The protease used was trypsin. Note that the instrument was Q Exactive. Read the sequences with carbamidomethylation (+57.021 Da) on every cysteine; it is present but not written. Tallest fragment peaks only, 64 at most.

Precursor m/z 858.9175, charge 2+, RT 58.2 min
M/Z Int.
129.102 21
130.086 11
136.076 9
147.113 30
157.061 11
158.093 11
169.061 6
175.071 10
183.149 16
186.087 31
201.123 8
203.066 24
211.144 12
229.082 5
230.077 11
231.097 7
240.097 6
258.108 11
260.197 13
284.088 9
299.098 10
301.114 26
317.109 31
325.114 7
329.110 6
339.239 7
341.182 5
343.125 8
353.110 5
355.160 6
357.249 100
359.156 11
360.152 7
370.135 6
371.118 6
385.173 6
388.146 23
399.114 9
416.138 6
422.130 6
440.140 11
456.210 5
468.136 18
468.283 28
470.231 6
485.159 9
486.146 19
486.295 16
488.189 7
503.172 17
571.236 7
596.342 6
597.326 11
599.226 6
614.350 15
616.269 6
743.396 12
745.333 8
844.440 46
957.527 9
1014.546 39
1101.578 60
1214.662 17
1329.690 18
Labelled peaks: 147.113: y1 +K, 260.197: y2 +L, 357.249: y3 +P, 486.295: y4 +E, 614.350: y5 +Q, 743.396: y6 +E, 844.440: y7 +T, 957.527: y8 +I, 1014.546: y9 +G, 1101.578: y10 +S, 1214.662: y11 +L, 1329.690: y12 +D, 203.066: b2 +SD, 317.109: b3 +N, 388.146: b4 +A, 503.172: b5 +D, 129.102: y1-H2O, 130.086: y1-NH3, 339.239: y3-H2O, 468.283: y4-H2O, 596.342: y5-H2O, 597.326: y5-NH3, 299.098: b3-H2O, 370.135: b4-H2O, 371.118: b4-NH3, 485.159: b5-H2O, 486.146: b5-NH3, 599.226: b6-NH3, 175.071: a2, 360.152: a4, 158.093: internal-NA-CO, 183.149: internal-PL-CO, 186.087: internal-NA, 201.123: internal-LS, 211.144: internal-PL, 230.077: internal-DN, 231.097: internal-TE, 240.097: internal-EQ-H2O, 258.108: internal-EQ, 301.114: internal-DNA, 355.160: internal-QEP, 359.156: internal-TEQ, 416.138: internal-DNAD
Peptide call: SDNADLSGITEQEPLK, 99%
Chemical formula: C71H117N19O30 | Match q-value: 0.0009 | Neutral mass: 1715.820 Da | Termini: one end was not made by the enzyme | Order taken from the database: S1-D2